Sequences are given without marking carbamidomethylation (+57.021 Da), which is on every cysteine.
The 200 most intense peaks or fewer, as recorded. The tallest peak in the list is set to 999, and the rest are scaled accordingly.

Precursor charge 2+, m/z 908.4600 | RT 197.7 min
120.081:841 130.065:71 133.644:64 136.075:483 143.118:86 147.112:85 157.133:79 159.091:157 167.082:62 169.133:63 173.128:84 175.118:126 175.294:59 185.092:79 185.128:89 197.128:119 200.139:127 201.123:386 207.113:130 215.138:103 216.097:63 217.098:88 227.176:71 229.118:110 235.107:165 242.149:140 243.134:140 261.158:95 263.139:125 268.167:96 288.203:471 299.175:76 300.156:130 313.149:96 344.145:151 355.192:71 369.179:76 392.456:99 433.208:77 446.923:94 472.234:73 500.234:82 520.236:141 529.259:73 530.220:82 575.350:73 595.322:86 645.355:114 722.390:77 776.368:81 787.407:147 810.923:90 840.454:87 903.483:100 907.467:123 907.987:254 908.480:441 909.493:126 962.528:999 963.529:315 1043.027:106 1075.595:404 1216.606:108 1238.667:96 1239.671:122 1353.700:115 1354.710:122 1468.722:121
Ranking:
- FSLDDYLGFLELDLR | confident, 99%
Calculated monoisotopic mass: 1814.9091 Da
Matched intensity: 51%
Protein: Myoferlin (MYOF, Q9NZM1)
Species: Homo sapiens
Measured neutral mass: 1814.905 Da
Order taken from the database: F1-S2, Y6-L7, G8-L10, E11-D13
What each peak is: 962.53 [y8], 120.08 [immonium F], 136.08 [immonium Y], 288.20 [y2], 201.12 [SL internal], 963.53 [y8 M+1], 235.11 [b2], 344.15 [LDD internal], 243.13 [LE internal], 207.11 [a2], 175.12 [y1], 1239.67 [y10 M+1], 1354.71 [y11 M+1], 1468.72 [y12], 1353.70 [y11], 645.36 [y5], 229.12 [LD internal], 215.14 [LE-CO internal], 1238.67 [y10], 261.16 [FL internal], 217.10 [b2-H2O], 173.13 [SL-CO internal]

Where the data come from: The origin of the sample is Homo sapiens. Conditions of this sample: material: cells. Enzyme used for proteolysis: trypsin. The method of fragmentation was HCD.